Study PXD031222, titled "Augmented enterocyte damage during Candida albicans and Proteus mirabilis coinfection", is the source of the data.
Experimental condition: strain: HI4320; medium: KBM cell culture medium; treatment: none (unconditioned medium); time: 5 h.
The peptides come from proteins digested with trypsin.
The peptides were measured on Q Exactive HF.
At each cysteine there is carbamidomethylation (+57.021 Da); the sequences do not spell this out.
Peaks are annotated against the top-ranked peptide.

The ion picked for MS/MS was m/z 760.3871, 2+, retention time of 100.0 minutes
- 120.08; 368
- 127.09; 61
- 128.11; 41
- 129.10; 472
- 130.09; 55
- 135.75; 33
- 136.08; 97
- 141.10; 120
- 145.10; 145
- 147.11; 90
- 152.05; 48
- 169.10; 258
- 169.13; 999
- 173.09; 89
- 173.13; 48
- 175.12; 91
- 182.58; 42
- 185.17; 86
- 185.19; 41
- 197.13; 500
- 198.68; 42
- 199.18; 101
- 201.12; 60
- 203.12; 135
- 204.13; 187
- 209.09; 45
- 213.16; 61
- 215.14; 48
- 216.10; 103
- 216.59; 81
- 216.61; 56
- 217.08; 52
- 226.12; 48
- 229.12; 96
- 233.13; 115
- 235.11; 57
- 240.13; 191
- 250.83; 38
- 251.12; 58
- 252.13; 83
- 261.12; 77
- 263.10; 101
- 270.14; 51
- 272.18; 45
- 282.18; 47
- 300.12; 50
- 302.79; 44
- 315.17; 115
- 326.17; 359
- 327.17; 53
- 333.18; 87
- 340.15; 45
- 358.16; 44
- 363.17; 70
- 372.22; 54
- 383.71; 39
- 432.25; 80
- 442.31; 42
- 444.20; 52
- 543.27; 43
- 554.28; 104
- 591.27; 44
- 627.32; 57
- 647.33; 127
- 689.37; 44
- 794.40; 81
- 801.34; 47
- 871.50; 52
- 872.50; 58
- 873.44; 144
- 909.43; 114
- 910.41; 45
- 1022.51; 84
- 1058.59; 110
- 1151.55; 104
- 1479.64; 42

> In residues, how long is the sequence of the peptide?
14 amino acid residues.

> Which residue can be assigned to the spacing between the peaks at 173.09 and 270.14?
The spacing comes out at 97.05. That corresponds to proline (P), residue mass 97.05.

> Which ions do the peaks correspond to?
{"204.13": "y2 +KG", "333.18": "y3 +E", "432.25": "y4 +V", "647.33": "y6 +SQ", "794.40": "y7 +F", "909.43": "y8 +D", "1022.51": "y9 +L", "1151.55": "y10 +E", "173.09": "b2 +AT", "270.14": "b3 +P", "873.44": "b8", "315.17": "y3-H2O", "543.27": "y5-NH3", "252.13": "b3-H2O", "145.10": "a2", "326.17": "internal PVE", "340.15": "internal ELD-H2O", "358.16": "internal ELD", "363.17": "internal FSQ", "554.28": "internal PVELD", "120.08": "imm(F)"}

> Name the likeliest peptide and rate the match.
1) ATPVELDFSQVEKG | 99%

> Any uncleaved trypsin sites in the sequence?
1 skipped, after K13.

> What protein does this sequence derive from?
Transcription termination/antitermination protein NusG (nusG, B4EYV4, Proteus mirabilis), residues 168 to 181.

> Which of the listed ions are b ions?
b2, b3 and b8.

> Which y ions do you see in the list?
y2, y3, y4, y6, y7, y8, y9 and y10.